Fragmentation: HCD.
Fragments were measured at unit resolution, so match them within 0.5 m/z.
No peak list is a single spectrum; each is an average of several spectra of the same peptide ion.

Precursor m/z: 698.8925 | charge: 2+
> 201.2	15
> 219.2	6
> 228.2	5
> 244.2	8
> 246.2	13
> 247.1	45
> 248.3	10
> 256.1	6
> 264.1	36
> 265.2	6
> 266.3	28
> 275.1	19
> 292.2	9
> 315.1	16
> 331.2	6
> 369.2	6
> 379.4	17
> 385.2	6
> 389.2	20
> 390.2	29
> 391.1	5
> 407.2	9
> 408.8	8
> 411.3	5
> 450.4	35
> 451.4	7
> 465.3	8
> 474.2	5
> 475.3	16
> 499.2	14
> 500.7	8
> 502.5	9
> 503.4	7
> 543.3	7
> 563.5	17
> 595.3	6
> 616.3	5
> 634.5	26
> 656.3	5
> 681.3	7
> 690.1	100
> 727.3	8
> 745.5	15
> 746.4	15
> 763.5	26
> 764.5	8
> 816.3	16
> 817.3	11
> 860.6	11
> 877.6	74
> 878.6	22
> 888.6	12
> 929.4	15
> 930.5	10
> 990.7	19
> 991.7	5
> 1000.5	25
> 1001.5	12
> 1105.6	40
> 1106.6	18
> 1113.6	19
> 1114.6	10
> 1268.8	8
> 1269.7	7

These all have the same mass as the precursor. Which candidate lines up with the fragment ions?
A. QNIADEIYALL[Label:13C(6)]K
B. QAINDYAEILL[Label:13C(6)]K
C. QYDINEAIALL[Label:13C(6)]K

C
How many b and y ions match? 5 for A, 5 for B and 12 for C.

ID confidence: 0.99
What each peak is: {"precursor-H2O++": 690.1, "y8+": 877.6, "y10+": 1105.6, "a2+": 264.1, "y4+": 450.4, "b3-NH3+": 390.2, "y2+": 266.3, "y7+": 763.5, "y6+": 634.5, "b9-H2O+": 1000.5, "y8+ iso1": 878.6, "b3-H2O+": 389.2, "b2-NH3+": 275.1, "b10-H2O+": 1113.6, "y9+": 990.7, "y10+ iso1": 1106.6, "y5+": 563.5, "y3+": 379.4, "b7-H2O+": 816.3, "b8-H2O+": 929.4, "b6-NH3+": 746.4, "y7-H2O+ or b6-H2O+": 745.5, "y8-NH3+": 860.6, "b3+": 407.2, "b2+": 292.2, "y11+": 1268.8, "y7+ iso1": 764.5, "y4+ iso1": 451.4, "y11+ iso1": 1269.7, "b3-NH3+ iso1": 391.1, "y9+ iso1": 991.7, "b5-H2O+": 616.3}